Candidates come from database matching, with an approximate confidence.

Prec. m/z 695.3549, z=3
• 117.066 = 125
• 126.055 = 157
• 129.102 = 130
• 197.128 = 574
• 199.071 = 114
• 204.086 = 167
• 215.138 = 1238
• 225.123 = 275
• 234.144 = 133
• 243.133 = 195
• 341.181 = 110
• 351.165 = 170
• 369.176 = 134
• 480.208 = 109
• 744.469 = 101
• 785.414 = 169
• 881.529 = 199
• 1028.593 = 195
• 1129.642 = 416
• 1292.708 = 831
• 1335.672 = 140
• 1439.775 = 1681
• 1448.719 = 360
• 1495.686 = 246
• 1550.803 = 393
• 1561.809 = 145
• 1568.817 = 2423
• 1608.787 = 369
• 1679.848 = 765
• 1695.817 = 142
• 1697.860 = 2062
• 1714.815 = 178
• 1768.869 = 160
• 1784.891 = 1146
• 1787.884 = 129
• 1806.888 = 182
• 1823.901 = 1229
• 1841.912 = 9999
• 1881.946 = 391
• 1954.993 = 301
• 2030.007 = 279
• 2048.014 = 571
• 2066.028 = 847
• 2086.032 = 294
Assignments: y2 (234.144); y6 (744.469); y7 (881.529); y8 (1028.593); y9 (1129.642); y10 (1292.708); y11 (1439.775); y12 (1568.817); y13 (1697.860); y14 (1784.891); y15 (1841.912); y16 (1954.993); b2 (243.133); y1-H2O (129.102); y12-H2O (1550.803); y13-H2O (1679.848); y15-H2O (1823.901); b2-H2O (225.123); b4-H2O (369.176); a2 (215.138)
Candidates:
  EIGSEEFYTFHRQLISK, 0.99
Mods: none | Precursor error: +2.6 ppm | Cleavages seen: 12 of 16 | Measured neutral mass: 2083.043 Da

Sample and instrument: This sample is of Bos taurus origin. No protease step here; the peptides were measured undigested.